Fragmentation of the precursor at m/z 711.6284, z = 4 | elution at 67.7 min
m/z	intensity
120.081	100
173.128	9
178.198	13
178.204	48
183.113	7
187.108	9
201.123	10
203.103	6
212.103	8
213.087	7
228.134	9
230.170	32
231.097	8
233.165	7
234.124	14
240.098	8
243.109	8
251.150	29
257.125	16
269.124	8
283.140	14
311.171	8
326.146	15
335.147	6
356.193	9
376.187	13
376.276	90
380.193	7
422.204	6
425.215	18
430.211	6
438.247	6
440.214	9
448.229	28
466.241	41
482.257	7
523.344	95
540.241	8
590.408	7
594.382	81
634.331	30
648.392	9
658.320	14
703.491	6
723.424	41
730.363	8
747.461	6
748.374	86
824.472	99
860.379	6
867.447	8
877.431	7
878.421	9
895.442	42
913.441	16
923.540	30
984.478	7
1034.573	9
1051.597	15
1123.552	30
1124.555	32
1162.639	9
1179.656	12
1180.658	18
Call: LHGGTPANFLDVGGGATVQQVTEAFK[TMT6plex]
Reliability: very strong
Chemical formula: C124[13C]4H200N33[15N]O39 | Calculated monoisotopic mass: 2842.4816 Da | Matched intensity: 80% | Observed mass: 2842.484 Da | Order taken from the database: L1-H2, G3-T5, P6-A7, L10-D11, V12-V18
Peak labels: {"120.081": "imm F", "824.472": "y5", "523.344": "y2", "376.276": "y1", "748.374": "b8", "594.382": "y3", "895.442": "b9", "466.241": "b5", "723.424": "y4", "230.170": "whole tag", "1124.555": "b11 isotope", "923.540": "y6", "1123.552": "b11", "634.331": "b7", "251.150": "b2", "448.229": "b9(2+)", "257.125": "internal QQ", "1051.597": "y7", "658.320": "internal PANFLD", "283.140": "internal PAN", "376.187": "internal FLD", "1179.656": "y8", "201.123": "internal TV", "878.421": "b9-17", "356.193": "internal VQQ", "1162.639": "y8-17", "1034.573": "y7-17", "228.134": "internal VQ", "173.128": "internal TV-28", "730.363": "b8-18", "867.447": "a9", "243.109": "internal GGGA", "231.097": "internal TE", "877.431": "b9-18", "213.087": "internal TE-18", "183.113": "internal TV-18", "430.211": "internal PANF", "203.103": "internal TE-28", "438.247": "a5"}

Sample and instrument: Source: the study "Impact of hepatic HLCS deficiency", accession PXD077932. Sample species: Mus musculus. Sample details: run type: fraction series; material: liver; genotype: Hlcs floxed; time: 24 h fasted; tmt mix: eGFP-injected control and iCre-injected Hlcs liver knockout; fraction: 5. Proteolysis was carried out with trypsin. Fragmentation by HCD; spectra measured on Orbitrap Fusion Lumos.